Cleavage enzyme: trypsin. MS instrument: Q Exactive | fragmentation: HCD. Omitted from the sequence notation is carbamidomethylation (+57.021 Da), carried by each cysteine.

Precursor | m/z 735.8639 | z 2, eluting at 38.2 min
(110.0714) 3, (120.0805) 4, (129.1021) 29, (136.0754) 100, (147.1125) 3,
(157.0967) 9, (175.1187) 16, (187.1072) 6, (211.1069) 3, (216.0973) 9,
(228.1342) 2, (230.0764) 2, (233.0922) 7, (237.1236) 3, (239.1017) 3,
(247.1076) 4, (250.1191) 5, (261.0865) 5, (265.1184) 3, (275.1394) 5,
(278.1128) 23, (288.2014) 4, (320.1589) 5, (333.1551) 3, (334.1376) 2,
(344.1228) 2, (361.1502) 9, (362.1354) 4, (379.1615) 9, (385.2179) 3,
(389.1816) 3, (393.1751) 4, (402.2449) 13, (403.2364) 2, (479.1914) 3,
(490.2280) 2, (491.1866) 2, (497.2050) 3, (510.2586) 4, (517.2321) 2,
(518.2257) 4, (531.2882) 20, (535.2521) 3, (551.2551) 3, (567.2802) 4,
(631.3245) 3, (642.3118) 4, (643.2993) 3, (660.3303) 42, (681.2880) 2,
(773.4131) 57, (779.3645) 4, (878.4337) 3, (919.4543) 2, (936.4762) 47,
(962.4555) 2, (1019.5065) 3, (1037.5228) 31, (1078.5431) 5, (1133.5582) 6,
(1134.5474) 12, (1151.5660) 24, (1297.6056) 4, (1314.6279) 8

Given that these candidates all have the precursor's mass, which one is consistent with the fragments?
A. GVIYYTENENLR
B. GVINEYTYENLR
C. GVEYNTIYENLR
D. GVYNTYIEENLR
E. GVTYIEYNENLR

D, sequence GVYNTYIEENLR. Series b and y, matched ions: 6 for A, 6 for B, 6 for C, 13 for D and 6 for E.

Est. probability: 99%
Ions assigned:
ion	m/z
imm(Y)	136.0754
y6	773.4131
y7	936.4762
y5	660.3303
y8	1037.5228
a2	129.1021
y9	1151.5660
int. YN	278.1128
y4	531.2882
y1	175.1187
y3	402.2449
y9-NH3	1134.5474
int. YNT-H2O	361.1502
int. YNT	379.1615
int. NT	216.0973
b2	157.0967
y10	1314.6279
y9-H2O	1133.5582
b3	320.1589
int. YN-CO	250.1191
y9-H2O++	567.2802
y2	288.2014
int. TY-H2O	247.1076
y10-NH3	1297.6056
y8-H2O++	510.2586
b5-NH3	518.2257
int. TY-CO	237.1236
y8-H2O	1019.5065
b5	535.2521
int. TY	265.1184
y5-NH3	643.2993
y3-NH3	385.2179
int. NL	228.1342
y7-NH3	919.4543
b6-NH3	681.2880